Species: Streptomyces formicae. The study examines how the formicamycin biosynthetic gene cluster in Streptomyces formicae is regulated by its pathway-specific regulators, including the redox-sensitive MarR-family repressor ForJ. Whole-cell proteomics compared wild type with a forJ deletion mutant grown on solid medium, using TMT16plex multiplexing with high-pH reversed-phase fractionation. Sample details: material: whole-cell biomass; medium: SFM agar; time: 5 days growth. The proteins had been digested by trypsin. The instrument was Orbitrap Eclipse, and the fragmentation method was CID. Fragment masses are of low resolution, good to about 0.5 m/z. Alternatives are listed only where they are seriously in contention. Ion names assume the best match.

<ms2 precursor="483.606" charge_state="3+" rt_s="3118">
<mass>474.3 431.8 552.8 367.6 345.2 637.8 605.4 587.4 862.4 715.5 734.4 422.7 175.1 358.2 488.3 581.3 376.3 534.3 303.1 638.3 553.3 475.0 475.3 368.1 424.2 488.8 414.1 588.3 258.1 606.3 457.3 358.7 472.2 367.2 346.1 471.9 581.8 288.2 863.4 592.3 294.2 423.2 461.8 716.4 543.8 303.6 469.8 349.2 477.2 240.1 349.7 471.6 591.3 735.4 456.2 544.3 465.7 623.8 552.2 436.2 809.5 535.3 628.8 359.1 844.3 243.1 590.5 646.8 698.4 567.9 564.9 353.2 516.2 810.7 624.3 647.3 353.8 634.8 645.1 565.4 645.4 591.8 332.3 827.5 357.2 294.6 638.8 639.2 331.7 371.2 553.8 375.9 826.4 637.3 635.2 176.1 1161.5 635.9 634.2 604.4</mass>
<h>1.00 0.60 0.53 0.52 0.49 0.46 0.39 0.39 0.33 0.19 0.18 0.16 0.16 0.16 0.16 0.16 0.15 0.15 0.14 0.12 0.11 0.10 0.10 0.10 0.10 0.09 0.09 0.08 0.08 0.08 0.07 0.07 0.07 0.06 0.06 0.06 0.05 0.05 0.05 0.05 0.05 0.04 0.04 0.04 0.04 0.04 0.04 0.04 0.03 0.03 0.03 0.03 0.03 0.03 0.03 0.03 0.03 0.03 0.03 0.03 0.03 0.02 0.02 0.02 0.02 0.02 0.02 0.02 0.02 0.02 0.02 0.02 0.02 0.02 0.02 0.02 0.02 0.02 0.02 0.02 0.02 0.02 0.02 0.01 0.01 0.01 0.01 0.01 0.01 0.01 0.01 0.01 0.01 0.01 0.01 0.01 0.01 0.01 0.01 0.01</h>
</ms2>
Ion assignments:
175.1	y1
288.2	y2
345.2	y3
474.3	y4
587.4	y5
294.2	y5^2
715.5	y6
358.2	y6^2
376.3	b1
477.2	b2
534.3	b3
605.4	b4
303.1	b4^2
734.4	b5
367.6	b5^2
862.4	b6
431.8	b6^2
488.3	b7^2
552.8	b8^2
581.3	b9^2
637.8	b10^2
456.2	y4-H2O
457.3	y4-NH3
543.8	b8-H2O^2
628.8	b10-H2O^2
422.7	y7^2 or b6-H2O^2
535.3	b3 M+1
588.3	y5 M+1
606.3	b4 M+1
735.4	b5 M+1
863.4	b6 M+1
Peptide matches:
  [+304.2071]-ATGAEQIEGIR - near certain
Calculated mass: 1447.7955 Da | Cleavages seen: 10 of 10 | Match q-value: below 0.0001 | Organism: Streptomyces formicae | Precursor neutral mass: 1447.796 Da | Order not fixed by the main ion series: none